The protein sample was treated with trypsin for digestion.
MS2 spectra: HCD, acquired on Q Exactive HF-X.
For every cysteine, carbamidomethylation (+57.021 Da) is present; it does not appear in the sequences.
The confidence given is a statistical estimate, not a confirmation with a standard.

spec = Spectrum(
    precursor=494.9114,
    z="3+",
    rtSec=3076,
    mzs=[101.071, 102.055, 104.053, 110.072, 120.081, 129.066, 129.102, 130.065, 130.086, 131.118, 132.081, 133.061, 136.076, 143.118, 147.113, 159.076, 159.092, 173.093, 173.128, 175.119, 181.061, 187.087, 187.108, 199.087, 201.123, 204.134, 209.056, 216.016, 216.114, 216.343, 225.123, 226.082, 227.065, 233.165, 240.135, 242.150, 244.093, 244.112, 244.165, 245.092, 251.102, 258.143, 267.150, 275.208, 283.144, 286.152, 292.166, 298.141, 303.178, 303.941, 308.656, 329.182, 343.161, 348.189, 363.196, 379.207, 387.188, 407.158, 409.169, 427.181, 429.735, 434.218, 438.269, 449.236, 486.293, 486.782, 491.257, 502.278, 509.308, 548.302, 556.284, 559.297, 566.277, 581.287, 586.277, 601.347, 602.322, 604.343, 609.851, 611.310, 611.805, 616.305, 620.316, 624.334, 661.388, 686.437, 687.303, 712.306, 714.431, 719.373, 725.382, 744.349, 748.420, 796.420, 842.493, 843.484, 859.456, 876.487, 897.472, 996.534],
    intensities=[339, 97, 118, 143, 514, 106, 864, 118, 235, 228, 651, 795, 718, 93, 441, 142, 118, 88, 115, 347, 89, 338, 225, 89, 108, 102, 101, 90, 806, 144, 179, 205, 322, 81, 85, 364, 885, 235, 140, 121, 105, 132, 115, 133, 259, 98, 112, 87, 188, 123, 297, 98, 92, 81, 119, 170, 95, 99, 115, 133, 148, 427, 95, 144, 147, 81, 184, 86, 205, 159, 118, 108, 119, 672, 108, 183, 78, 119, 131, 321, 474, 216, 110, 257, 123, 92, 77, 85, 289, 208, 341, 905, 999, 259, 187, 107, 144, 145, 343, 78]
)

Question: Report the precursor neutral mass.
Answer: 1481.712 Da; that is (m/z − 1.00728) times 3.

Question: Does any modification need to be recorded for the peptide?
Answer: Yes, namely deamidation on N9.

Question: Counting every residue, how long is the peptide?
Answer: Length: 13 residues.

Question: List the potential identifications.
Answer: GWQDVTATN[+0.9840]AYKK - 0.99

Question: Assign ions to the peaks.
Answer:
y1	147.11
y2	275.21
y3	438.27
y4	509.31
y5	624.33
y6	725.38
y6^2+	363.20
y7	796.42
y8	897.47
y8^2+	449.24
y9	996.53
y10^2+	556.28
y11^2+	620.32
b2	244.11
b6	687.30
y1-18	129.10
y1-17	130.09
y11-18^2+	611.31
y11-17^2+	611.81
a2	216.11
internal QDV	343.16
internal DVTA	387.19
immonium Q	101.07
immonium Y	136.08
immonium W	159.09

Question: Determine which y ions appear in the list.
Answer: y1, y2, y3, y4, y5, y6, y7, y8, y9, y10 and y11.